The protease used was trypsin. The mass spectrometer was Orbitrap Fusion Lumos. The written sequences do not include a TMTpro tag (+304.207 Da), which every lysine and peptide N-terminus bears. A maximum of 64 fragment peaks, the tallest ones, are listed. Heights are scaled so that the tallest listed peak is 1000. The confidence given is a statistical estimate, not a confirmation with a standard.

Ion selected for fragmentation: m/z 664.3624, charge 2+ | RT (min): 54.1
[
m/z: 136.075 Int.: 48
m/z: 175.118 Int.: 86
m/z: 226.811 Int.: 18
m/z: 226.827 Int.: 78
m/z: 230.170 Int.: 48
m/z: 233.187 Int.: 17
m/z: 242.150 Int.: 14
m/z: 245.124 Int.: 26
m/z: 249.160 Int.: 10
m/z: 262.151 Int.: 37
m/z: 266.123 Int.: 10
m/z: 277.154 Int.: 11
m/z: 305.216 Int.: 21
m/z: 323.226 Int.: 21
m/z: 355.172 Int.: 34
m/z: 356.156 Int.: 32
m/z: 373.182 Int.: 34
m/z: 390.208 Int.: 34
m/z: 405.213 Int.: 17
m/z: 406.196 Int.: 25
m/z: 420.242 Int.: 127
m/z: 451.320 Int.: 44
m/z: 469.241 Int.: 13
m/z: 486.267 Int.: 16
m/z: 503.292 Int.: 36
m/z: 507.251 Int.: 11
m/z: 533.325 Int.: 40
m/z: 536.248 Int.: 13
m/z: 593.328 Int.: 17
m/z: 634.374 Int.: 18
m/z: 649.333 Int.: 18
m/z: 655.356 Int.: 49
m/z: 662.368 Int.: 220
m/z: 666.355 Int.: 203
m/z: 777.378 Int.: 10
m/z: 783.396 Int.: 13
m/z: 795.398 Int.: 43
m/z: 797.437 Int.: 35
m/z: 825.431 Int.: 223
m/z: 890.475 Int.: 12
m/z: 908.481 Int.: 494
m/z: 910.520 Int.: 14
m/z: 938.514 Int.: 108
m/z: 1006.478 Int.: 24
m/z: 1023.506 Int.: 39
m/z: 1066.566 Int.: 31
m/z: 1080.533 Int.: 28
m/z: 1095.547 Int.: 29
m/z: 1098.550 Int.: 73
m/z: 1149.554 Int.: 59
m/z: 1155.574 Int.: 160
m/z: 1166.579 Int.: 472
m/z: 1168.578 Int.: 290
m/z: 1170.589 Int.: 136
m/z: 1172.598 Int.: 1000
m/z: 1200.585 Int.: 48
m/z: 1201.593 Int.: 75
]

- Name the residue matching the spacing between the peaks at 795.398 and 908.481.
  gap=113.083; residue=leucine or isoleucine (L/I); residue mass=113.084

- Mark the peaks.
  y1 175.12
y2 262.15
y3 390.21
y4 503.29
y5 666.36
y6 795.40
y7 908.48
b1 420.24
b2 533.33
b3 662.37
b4 825.43
b5 938.51
b6 1066.57
y2-NH3 245.12
y3-NH3 373.18
y4-NH3 486.27
y5-NH3 649.33
y7-H2O 890.48
a3 634.37
a4 797.44
a5 910.52
precursor-H2O 2+ 655.36
int. YLQ 405.21
int. IEY 406.20
imm. Y 136.08
cleaved tag 305.22

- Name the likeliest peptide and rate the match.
  DIEYLQSR
Posterior probability: 99%
Competing matches: none close

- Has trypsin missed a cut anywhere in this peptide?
  No.

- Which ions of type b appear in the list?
  b1, b2, b3, b4, b5 and b6.

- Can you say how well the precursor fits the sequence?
  The deviation from the calculated m/z of 664.3625 is -0.1 ppm.

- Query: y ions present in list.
  y1, y2, y3, y4, y5, y6 and y7.